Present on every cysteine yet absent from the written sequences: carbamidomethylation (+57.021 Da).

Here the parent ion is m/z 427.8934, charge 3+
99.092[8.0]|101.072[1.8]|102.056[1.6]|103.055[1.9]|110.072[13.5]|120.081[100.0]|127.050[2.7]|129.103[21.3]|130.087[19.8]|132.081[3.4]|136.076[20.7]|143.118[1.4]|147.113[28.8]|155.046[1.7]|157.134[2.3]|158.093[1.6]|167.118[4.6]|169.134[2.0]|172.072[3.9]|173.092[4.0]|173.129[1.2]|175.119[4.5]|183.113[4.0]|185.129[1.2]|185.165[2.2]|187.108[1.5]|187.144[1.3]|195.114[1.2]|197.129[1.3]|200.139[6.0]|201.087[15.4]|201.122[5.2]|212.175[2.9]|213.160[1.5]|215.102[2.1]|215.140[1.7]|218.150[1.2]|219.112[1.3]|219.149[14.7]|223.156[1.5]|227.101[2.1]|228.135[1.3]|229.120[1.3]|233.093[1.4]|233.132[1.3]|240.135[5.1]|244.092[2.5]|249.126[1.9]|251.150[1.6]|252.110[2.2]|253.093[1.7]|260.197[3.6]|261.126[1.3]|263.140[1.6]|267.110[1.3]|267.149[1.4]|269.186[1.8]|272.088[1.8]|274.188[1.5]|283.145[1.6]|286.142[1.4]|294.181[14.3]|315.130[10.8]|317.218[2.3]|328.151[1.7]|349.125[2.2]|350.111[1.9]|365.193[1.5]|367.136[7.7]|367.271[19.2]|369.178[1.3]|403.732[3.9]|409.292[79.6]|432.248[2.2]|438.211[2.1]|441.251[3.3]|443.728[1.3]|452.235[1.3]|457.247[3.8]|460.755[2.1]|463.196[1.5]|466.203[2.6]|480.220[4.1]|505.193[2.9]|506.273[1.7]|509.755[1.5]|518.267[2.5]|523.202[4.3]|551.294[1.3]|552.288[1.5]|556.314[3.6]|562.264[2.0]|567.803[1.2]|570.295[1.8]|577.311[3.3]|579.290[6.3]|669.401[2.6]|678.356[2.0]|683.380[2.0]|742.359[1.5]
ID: FVDNHIVYFK
Conf.: very high
Runners-up: none in contention
PTMs: none
Chemical formula: C63H88N14O15
Calculated monoisotopic mass: 1280.6554 Da
Mass error: +2.3 ppm
Matched intensity: 50%
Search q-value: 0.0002
Source protein: ZP domain-containing protein (cutl-2, O18213)
Position in protein: 255-264
Organism: Caenorhabditis elegans
Peak labels:
110.072 → imm. H
120.081 → imm. F
129.103 → y1-H2O
130.087 → y1-NH3
136.076 → imm. Y
147.113 → y1
185.165 → internal-IV-CO
187.108 → internal-VD-CO
213.160 → internal-IV
215.102 → internal-VD
219.149 → a2
223.156 → internal-HI-CO
251.150 → internal-HI
252.110 → internal-NH
263.140 → internal-VY
294.181 → y2
365.193 → internal-NHI
367.136 → internal-DNH
403.732 → y6^2+
457.247 → y3
460.755 → y7^2+
466.203 → internal-VDNH
480.220 → internal-DNHI
509.755 → y8-NH3^2+
518.267 → y8^2+
556.314 → y4
567.803 → y9^2+
669.401 → y5

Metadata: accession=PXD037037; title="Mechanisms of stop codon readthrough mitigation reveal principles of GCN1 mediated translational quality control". The study's record names Caenorhabditis elegans and Homo sapiens. Enzyme: trypsin. How were the spectra acquired? On Q Exactive HF, using HCD.